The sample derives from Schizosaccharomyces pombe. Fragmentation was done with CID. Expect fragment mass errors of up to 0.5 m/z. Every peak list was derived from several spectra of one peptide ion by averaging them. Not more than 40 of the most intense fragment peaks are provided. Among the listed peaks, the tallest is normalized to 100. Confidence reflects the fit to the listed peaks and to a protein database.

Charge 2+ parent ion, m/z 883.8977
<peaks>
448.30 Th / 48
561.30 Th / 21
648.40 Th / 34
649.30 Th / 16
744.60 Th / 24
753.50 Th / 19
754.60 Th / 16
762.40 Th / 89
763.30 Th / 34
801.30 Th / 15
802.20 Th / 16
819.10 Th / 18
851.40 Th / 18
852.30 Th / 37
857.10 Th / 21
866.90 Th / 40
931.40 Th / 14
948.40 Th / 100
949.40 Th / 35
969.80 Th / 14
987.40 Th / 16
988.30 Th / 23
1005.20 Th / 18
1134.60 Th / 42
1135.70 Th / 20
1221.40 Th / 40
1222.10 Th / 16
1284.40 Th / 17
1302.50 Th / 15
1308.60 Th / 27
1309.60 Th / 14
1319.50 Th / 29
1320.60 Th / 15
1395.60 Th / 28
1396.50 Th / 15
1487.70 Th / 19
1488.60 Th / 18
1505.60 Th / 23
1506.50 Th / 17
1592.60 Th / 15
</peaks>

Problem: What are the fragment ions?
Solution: 448.30 (y3), 561.30 (y4), 648.40 (y5), 649.30 (y5 isotope), 762.40 (y6), 763.30 (y6 isotope), 801.30 (b7-H2O), 802.20 (b7-NH3), 819.10 (b7), 931.40 (y7-NH3), 948.40 (y7), 949.40 (y7 isotope), 987.40 (b8-H2O), 988.30 (b8-NH3), 1005.20 (b8), 1134.60 (y8), 1135.70 (y8 isotope), 1221.40 (y9), 1302.50 (b11-NH3), 1308.60 (y10), 1309.60 (y10 isotope), 1319.50 (b11), 1320.60 (b11 isotope), 1395.60 (y11), 1396.50 (y11 isotope), 1487.70 (b12-H2O), 1505.60 (b12), 1506.50 (b12 isotope), 1592.60 (b13)

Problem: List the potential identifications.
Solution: {"DQQSSSWWNSLWSR": "99%"}

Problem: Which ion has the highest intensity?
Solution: mz=948.40; ion=y7; description=the last 7 residues (WNSLWSR), charge 1+